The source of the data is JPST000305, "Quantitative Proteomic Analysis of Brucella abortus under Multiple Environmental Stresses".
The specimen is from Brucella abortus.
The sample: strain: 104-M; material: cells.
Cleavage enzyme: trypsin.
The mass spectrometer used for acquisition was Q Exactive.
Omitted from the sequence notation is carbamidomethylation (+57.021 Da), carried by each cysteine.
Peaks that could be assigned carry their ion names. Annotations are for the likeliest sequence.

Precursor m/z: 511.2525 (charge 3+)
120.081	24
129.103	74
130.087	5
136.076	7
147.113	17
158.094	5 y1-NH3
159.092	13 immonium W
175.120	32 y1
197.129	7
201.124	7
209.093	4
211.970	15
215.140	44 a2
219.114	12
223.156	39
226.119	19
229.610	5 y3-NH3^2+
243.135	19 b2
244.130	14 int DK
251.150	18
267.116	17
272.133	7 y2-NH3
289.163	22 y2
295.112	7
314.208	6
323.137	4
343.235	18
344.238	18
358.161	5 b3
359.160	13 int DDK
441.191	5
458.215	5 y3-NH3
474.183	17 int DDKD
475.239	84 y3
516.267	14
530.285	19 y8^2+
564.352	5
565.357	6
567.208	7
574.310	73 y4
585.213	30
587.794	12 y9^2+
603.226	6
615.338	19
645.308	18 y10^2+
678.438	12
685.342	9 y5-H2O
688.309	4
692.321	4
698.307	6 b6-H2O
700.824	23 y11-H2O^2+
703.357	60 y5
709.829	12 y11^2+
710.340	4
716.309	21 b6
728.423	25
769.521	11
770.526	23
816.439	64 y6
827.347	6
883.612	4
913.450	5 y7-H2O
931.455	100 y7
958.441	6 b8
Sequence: IEDDKDLEVWNR - firm
PTMs: none; Precursor mass error: +2.8 ppm; Backbone bonds with an ion: 11 of 11; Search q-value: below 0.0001; Protein match: Ribonucleoside-diphosphate reductase subunit beta (nrdF, Q577C9); Residues: 24-35; Species: Brucella abortus